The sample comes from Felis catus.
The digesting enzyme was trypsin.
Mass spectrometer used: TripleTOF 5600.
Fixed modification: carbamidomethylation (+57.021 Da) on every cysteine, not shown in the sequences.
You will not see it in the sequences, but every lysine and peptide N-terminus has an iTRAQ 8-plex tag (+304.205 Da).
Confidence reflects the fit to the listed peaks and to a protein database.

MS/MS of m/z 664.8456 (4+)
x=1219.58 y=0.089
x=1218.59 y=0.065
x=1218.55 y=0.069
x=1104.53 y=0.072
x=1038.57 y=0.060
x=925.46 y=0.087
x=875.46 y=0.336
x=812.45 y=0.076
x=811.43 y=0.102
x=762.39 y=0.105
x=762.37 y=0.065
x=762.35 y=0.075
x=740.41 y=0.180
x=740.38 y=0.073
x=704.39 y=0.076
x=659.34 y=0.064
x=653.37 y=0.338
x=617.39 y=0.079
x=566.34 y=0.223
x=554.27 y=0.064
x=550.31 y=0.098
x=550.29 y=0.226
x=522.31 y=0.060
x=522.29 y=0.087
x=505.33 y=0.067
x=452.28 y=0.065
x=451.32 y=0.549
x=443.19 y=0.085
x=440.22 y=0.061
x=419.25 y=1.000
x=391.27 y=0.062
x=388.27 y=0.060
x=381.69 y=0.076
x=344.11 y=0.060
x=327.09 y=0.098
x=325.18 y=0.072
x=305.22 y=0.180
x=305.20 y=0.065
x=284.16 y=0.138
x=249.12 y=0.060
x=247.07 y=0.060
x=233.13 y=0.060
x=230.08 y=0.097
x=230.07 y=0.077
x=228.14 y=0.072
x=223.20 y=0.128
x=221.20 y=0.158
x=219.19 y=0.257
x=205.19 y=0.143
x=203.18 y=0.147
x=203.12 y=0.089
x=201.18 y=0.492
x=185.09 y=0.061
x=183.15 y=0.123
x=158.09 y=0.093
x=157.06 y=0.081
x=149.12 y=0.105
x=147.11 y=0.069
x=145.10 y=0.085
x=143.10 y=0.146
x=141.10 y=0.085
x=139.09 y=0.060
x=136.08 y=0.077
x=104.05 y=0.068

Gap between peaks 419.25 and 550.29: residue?
The gap equals 131.04 and corresponds to methionine (M), which has a residue mass of 131.04.

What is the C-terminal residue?
Lysine, K.

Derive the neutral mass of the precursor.
It is 2655.353 Da, since (m/z − 1.00728) × 4 gives that value.

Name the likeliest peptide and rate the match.
NMDPLNDNVTSLLNASSDK - secure, 99%

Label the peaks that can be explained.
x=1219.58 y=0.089 ?
x=1218.59 y=0.065 ?
x=1218.55 y=0.069 ?
x=1104.53 y=0.072 b7
x=1038.57 y=0.060 y7
x=925.46 y=0.087 ?
x=875.46 y=0.336 b5
x=812.45 y=0.076 ?
x=811.43 y=0.102 ?
x=762.39 y=0.105 ?
x=762.37 y=0.065 b4
x=762.35 y=0.075 ?
x=740.41 y=0.180 y4
x=740.38 y=0.073 ?
x=704.39 y=0.076 ?
x=659.34 y=0.064 ?
x=653.37 y=0.338 y3
x=617.39 y=0.079 ?
x=566.34 y=0.223 y2
x=554.27 y=0.064 ?
x=550.31 y=0.098 ?
x=550.29 y=0.226 b2
x=522.31 y=0.060 a2
x=522.29 y=0.087 ?
x=505.33 y=0.067 ?
x=452.28 y=0.065 ?
x=451.32 y=0.549 y1
x=443.19 y=0.085 int. NDNV
x=440.22 y=0.061 ?
x=419.25 y=1.000 b1
x=391.27 y=0.062 a1
x=388.27 y=0.060 ?
x=381.69 y=0.076 ?
x=344.11 y=0.060 ?
x=327.09 y=0.098 ?
x=325.18 y=0.072 int. PLN
x=305.22 y=0.180 ?
x=305.20 y=0.065 ?
x=284.16 y=0.138 ?
x=249.12 y=0.060 ?
x=247.07 y=0.060 ?
x=233.13 y=0.060 ?
x=230.08 y=0.097 ?
x=230.07 y=0.077 ?
x=228.14 y=0.072 ?
x=223.20 y=0.128 ?
x=221.20 y=0.158 ?
x=219.19 y=0.257 ?
x=205.19 y=0.143 ?
x=203.18 y=0.147 ?
x=203.12 y=0.089 ?
x=201.18 y=0.492 ?
x=185.09 y=0.061 ?
x=183.15 y=0.123 ?
x=158.09 y=0.093 ?
x=157.06 y=0.081 ?
x=149.12 y=0.105 ?
x=147.11 y=0.069 ?
x=145.10 y=0.085 ?
x=143.10 y=0.146 ?
x=141.10 y=0.085 ?
x=139.09 y=0.060 ?
x=136.08 y=0.077 ?
x=104.05 y=0.068 Imm-M

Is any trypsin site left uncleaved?
Missed sites: 0.

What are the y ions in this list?
y1, y2, y3, y4 and y7.

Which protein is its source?
Myosin heavy chain 11 (MYH11, A0ABI7XLU1), residues 602 to 620.